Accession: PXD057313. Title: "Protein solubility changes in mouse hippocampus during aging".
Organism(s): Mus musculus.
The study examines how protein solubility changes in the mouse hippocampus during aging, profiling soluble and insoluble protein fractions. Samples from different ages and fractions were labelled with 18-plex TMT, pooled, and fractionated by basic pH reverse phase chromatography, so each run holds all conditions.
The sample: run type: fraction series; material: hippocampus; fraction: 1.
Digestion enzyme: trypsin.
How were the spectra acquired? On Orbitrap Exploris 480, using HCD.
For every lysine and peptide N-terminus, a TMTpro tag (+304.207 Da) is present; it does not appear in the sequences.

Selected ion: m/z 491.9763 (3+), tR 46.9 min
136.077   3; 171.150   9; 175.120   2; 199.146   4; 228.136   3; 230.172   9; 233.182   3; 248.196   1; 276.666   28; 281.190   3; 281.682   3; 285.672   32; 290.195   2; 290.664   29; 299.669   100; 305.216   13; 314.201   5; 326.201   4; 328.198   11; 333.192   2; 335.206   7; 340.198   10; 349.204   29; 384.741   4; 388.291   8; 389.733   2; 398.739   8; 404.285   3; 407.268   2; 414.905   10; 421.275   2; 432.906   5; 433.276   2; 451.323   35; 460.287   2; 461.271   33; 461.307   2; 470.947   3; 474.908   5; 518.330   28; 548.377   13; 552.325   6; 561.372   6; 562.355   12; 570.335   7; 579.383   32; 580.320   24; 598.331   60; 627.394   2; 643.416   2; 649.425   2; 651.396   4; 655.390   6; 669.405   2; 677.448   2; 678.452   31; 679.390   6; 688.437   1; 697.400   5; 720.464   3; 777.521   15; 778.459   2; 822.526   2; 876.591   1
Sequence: ASHPVVQK [very likely, 95%]
Mods: only the fixed ones
Calculated mass: 1472.8960 Da
Precursor mass error: +7.5 ppm
From protein: Midasin (Mdn1, A2ANY6)
Protein positions: 997-1004
Species: Mus musculus
Precursor neutral mass: 1472.907 Da
Order taken from the database: A1-P4
Annotated peaks:
451.323	y1
579.383	y2
290.195	y2++
678.452	y3
777.521	y4
697.400	b4
349.204	b4++
398.739	b5++
561.372	y2-H2O
562.355	y2-NH3
281.682	y2-NH3++
679.390	b4-H2O
340.198	b4-H2O++
778.459	b5-H2O
389.733	b5-H2O++
669.405	a4
305.216	intact tag